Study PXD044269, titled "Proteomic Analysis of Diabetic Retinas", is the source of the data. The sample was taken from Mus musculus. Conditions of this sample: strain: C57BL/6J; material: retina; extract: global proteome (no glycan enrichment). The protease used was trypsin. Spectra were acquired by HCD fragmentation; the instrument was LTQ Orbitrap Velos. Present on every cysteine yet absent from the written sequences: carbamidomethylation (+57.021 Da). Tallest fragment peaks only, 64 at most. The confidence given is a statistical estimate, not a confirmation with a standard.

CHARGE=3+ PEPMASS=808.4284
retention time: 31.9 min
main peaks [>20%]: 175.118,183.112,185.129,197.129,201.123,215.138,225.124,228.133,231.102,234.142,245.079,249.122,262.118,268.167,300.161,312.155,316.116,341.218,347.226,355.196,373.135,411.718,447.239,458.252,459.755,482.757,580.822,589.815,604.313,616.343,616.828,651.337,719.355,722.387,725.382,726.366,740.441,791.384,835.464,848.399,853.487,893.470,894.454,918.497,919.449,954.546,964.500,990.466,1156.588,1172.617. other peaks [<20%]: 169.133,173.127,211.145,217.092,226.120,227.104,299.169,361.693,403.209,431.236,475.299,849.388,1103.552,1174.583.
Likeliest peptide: [Acetyl]-SLPEKQPAALTAALAAEDEQLSK
Estimated confidence: near certain
Monoisotopic mass: 2422.2591 Da
Explained intensity: 51%
Cleavages seen: 14 of 22
Measured neutral mass: 2422.263 Da
Fragment assignments:
m/z 234.142: y2
m/z 347.226: y3
m/z 719.355: y6
m/z 848.399: y7
m/z 919.449: y8
m/z 990.466: y9
m/z 1103.552: y10
m/z 1174.583: y11
m/z 299.169: b5++
m/z 725.382: b6
m/z 411.718: b7++
m/z 893.470: b8
m/z 447.239: b8++
m/z 964.500: b9
m/z 482.757: b9++
m/z 589.815: b11++
m/z 458.252: y4-NH3
m/z 1156.588: y11-H2O
m/z 225.124: b2-H2O
m/z 403.209: b7-NH3++
m/z 580.822: b11-H2O++
m/z 616.343: b12-H2O++
m/z 616.828: b12-NH3++
m/z 215.138: a2
m/z 173.127: int. LS-CO
m/z 183.112: int. LS-H2O
m/z 185.129: int. AL
m/z 201.123: int. LS
m/z 211.145: int. LP
m/z 226.120: int. QP
m/z 227.104: int. PE
m/z 355.196: int. PEK
m/z 373.135: int. DEQ